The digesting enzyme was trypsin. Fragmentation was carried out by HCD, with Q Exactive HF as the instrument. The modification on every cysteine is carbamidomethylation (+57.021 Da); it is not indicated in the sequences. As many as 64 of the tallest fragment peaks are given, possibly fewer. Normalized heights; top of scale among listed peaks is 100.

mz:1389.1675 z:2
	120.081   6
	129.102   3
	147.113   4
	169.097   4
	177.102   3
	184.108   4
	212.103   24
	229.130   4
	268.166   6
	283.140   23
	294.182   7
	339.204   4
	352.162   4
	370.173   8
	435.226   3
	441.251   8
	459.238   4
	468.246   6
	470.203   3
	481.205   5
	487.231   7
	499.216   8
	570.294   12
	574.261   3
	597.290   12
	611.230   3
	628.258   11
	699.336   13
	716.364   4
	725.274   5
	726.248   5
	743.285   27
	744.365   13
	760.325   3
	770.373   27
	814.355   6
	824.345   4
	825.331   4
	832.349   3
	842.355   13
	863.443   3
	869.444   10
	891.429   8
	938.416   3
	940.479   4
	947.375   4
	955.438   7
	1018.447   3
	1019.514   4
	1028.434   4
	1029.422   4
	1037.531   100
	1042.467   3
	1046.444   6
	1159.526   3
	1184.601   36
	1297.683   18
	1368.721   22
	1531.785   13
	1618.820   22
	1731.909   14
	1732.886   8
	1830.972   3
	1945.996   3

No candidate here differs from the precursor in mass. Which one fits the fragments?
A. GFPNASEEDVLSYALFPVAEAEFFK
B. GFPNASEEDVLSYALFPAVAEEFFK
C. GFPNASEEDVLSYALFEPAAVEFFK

Answer: B (GFPNASEEDVLSYALFPAVAEEFFK). Matched ions (b and y): 21 for A, 23 for B and 19 for C.

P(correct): 0.99
Fragment assignments:
147.11  y1
294.18  y2
441.25  y3
570.29  y4
699.34  y5
770.37  y6
869.44  y7
940.48  y8
1037.53  y9
1184.60  y10
1297.68  y11
1368.72  y12
1531.79  y13
1618.82  y14
1731.91  y15
1830.97  y16
1946.00  y17
487.23  b5
574.26  b6
832.35  b8
947.38  b9
1046.44  b10
1159.53  b11
129.10  y1-H2O
1019.51  y9-H2O
470.20  b5-NH3
1028.43  b10-H2O
1029.42  b10-NH3
177.10  a2
459.24  a5
1018.45  a10
169.10  internal-PA
184.11  internal-PN-CO
212.10  internal-PN
268.17  internal-PAV
283.14  internal-PNA
339.20  internal-PAVA
370.17  internal-PNAS
435.23  internal-LSYA
468.25  internal-PAVAE
499.22  internal-PNASE
597.29  internal-PAVAEE
628.26  internal-PNASEE
120.08  immonium F